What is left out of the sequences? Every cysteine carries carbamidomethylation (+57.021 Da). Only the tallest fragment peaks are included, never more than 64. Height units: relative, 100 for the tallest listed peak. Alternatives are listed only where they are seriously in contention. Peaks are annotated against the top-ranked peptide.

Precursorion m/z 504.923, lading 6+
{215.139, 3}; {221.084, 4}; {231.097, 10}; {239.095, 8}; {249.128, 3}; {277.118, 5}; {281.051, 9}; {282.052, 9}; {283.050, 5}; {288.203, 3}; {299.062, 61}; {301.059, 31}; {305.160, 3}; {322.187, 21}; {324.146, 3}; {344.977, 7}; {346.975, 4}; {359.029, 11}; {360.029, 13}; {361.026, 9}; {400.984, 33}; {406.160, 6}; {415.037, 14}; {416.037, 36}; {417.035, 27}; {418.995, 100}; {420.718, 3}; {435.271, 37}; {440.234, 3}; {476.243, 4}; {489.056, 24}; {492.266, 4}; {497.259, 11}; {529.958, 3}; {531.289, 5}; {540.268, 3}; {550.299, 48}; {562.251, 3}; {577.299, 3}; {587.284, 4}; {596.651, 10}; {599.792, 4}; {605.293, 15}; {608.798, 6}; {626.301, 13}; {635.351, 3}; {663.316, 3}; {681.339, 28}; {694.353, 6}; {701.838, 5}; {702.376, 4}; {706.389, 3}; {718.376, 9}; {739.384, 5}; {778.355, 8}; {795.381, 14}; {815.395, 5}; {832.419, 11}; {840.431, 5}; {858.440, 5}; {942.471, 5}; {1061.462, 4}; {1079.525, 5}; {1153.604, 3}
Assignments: 440.234 y3 +HQR; 497.259 y4 +G; 626.301 y5 +E; 739.384 y6 +L; 840.431 y7 +T; 420.718 y7 2+; 1153.604 y10 +ALE; 577.299 y10 2+; 702.376 y12 2+ +HI; 492.266 y13 3+ +A; 529.958 y14 3+ +I; 596.651 y16 3+ +AE; 476.243 y8-H2O 2+
Sequence: AACQMFLGKTEAEIAHIALETLEGHQR (90%)
Calculated monoisotopic mass: 3023.4957 Da
Backbone bonds with an ion: 10 of 26
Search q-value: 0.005
Precursor neutral mass: 3023.494 Da
Cleavage: one end was not made by the enzyme

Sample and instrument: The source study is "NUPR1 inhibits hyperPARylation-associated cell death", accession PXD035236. Source organism: Homo sapiens. Enzyme: trypsin. Fragmentation was carried out by HCD, with Q Exactive Plus as the instrument.